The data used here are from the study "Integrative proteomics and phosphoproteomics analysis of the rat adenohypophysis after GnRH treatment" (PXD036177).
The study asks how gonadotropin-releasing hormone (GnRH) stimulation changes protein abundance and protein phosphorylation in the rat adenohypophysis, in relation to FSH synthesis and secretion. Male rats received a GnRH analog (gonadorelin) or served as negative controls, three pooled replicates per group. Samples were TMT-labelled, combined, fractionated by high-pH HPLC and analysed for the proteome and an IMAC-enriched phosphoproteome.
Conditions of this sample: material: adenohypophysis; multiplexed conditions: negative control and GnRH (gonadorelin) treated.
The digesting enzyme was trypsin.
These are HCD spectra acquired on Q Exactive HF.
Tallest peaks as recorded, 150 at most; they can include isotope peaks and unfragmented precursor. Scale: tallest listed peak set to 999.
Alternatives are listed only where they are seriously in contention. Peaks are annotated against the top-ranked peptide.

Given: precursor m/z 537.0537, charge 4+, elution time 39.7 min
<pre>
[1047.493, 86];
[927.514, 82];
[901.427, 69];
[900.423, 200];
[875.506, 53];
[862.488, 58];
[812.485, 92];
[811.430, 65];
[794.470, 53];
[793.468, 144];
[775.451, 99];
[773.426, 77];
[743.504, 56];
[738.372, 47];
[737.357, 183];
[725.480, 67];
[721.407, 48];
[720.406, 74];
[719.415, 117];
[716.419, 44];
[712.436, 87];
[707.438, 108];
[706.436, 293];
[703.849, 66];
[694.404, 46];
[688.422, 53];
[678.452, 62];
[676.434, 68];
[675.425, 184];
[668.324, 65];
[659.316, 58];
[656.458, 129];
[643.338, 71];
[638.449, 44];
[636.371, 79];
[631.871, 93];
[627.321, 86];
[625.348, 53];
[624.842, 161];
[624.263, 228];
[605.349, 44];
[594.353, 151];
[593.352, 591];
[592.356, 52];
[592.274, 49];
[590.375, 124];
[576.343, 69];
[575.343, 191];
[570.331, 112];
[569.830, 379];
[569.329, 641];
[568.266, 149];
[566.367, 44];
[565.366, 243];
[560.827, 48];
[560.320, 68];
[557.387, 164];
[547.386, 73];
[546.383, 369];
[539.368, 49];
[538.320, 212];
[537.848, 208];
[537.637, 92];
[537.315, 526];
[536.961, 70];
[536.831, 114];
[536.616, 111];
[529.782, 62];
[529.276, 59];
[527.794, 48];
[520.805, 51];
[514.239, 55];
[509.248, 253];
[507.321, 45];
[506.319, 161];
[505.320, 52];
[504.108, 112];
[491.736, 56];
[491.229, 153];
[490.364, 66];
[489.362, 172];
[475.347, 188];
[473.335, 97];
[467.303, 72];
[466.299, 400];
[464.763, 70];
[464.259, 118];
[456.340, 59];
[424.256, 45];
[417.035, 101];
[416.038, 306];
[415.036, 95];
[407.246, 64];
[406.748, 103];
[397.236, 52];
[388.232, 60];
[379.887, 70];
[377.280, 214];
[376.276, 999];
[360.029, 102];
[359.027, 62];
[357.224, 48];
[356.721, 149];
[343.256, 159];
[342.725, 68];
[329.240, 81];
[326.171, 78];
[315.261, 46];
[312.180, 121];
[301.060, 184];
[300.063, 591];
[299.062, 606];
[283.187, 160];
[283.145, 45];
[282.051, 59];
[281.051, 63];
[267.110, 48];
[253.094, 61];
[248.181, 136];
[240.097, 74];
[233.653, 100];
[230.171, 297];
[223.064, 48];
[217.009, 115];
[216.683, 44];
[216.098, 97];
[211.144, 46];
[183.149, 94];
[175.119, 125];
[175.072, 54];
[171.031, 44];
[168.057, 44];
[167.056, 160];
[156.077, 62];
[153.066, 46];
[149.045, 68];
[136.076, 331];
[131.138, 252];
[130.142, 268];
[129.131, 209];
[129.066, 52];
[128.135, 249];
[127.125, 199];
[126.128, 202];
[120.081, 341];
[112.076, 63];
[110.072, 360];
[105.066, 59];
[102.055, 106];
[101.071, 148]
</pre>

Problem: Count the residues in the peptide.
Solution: Its length is 15 residues.

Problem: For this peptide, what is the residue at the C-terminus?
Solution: It is lysine (K).

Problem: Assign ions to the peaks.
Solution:
Imm-Q: 101.071
Imm-E: 102.055
Imm-H: 110.072
reporter ion: 126.128
reporter ion: 127.125
reporter ion: 128.135
reporter ion: 129.131
reporter ion: 130.142
reporter ion: 131.138
Imm-Y: 136.076
tag ion: 230.171
a1: 315.261
int. PID: 326.171
b1: 343.256
y1: 376.276
y1 M+1: 377.280
y8(3+): 379.887
y5(2+): 406.748
y5(2+) M+1: 407.246
y6(2+): 464.259
y6(2+) M+1: 464.763
y2: 489.362
y2 M+1: 490.364
b2: 506.319
b2 M+1: 507.321
y7(2+): 520.805
y3: 546.383
y3 M+1: 547.386
y8-18(2+): 560.320
y8(2+): 569.329
y8(2+) M+1: 569.830
y8(2+) M+2: 570.331
b3-18: 575.343
b3-18 M+1: 576.343
int. PIDHE: 592.274
b3: 593.352
b3 M+1: 594.353
y9-17(2+): 624.842
y9-17(2+) M+1: 625.348
y4: 675.425
y4 M+1: 676.434
b4-18: 688.422
b4: 706.436
b4 M+1: 707.438
b5-18: 775.451
b5: 793.468
b5 M+1: 794.470
y5: 812.485
b6-18: 862.488
y6: 927.514

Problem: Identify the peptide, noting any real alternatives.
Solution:
- [TMT6plex]-IYSLSSQPIDHEGIK[TMT6plex], 99%

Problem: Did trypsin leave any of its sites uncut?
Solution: No missed sites.